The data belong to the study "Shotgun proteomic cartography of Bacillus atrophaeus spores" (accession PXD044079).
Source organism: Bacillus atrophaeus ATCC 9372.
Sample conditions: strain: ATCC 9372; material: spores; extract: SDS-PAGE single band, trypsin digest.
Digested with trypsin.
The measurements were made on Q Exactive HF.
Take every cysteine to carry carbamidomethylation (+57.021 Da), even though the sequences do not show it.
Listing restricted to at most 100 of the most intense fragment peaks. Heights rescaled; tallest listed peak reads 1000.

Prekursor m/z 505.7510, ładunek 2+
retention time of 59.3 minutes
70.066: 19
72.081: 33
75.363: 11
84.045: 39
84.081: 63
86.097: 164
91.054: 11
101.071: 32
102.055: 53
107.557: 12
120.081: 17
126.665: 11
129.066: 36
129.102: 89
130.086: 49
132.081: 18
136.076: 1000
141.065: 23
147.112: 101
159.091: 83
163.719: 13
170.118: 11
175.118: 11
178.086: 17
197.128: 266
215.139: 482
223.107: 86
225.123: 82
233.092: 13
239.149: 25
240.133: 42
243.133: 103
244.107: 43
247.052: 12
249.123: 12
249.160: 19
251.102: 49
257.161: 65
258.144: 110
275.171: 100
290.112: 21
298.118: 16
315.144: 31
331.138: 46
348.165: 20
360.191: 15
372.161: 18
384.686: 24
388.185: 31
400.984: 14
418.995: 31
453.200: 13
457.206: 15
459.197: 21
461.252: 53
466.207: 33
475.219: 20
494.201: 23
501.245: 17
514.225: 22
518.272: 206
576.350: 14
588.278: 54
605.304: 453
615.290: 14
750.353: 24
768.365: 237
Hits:
  ELYSGWQK (99%)
Elemental formula: C47H67N11O14 | Explained intensity: 82% | Bonds covered: 6 of 7 | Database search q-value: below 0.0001 | Source protein: Glycerol kinase (glpK, A0ABM5LU50) | Position in protein: 480-487 | Protein's organism: Bacillus atrophaeus | Measured neutral mass: 1009.487 Da | Stretches of unproven order: E1-L2
What each peak is:
ion	m/z
immonium Y	136.076
a2	215.139
y5	605.304
y6	768.365
y4	518.272
immonium L/I	86.097
y2-NH3	258.144
b2	243.133
y1	147.112
y2	275.171
y1-H2O	129.102
internal-YS-CO	223.107
immonium W	159.091
b2-H2O	225.123
y2-H2O	257.161
immonium K-NH3	84.081
y5-NH3	588.278
a1	102.055
y3	461.252
y1-NH3	130.086
internal-YS	251.102
internal-SGW	331.138
internal-GW	244.107
immonium E-H2O	84.045
immonium Q	101.071
b3-H2O	388.185
internal-WQ	315.144
y6-H2O	750.353
y6++	384.686
internal-YSGW	494.201
internal-SGWQ	459.197
b4-H2O	475.219
y4-NH3	501.245
internal-YS-H2O	233.092